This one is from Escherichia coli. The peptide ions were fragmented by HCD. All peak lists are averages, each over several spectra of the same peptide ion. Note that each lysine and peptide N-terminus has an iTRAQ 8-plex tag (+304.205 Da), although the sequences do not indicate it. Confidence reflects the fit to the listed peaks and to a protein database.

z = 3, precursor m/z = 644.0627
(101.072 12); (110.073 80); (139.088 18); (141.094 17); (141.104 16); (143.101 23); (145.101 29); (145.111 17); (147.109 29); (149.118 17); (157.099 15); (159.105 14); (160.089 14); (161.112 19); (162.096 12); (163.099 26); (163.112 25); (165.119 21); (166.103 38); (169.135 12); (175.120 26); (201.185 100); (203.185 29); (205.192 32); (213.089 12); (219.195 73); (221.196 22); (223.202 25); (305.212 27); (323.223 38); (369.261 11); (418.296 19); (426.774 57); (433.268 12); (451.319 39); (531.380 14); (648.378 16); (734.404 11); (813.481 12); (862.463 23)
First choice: KDISENALK - 0.90
Cleavages seen: 4 of 8
Species: Escherichia coli
Peak identities: 305.212: tag ion; 369.261: b1^2; 426.774: b2^2; 451.319: y1; 648.378: b6^2